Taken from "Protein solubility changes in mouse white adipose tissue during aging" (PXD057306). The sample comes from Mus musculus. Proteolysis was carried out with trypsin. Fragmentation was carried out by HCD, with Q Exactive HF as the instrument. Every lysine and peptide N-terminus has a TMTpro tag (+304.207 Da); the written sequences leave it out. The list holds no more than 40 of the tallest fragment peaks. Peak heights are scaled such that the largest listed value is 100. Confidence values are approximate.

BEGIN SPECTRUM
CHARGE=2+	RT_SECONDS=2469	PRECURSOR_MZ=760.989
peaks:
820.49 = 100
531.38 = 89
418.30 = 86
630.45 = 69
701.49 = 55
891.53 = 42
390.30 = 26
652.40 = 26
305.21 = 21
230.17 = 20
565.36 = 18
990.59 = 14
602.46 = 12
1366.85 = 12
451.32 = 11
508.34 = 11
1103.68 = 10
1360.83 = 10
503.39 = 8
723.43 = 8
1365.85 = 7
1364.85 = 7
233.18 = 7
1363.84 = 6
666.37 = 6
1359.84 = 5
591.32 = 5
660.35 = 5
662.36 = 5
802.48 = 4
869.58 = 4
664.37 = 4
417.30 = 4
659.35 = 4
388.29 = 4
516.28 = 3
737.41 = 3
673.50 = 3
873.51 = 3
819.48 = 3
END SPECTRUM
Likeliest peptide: LLVAPASGGK
Confidence: very high
Modifications: only the fixed ones; Matched intensity: 84%; Bonds covered: 9 of 9; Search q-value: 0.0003; Source protein: Collagen alpha-1(XIV) chain (Col14a1, Q80X19); Neutral mass: 1519.963 Da
Peak identities: 305.21 is intact tag | 390.30 is a1 | 418.30 is b1 | 451.32 is y1 | 503.39 is a2 | 508.34 is y2 | 531.38 is b2 | 565.36 is y3 | 602.46 is a3 | 630.45 is b3 | 652.40 is y4 | 673.50 is a4 | 701.49 is b4 | 723.43 is y5 | 802.48 is y6-H2O | 820.49 is y6 | 869.58 is b6 | 873.51 is y7-H2O | 891.53 is y7 | 990.59 is y8 | 1103.68 is y9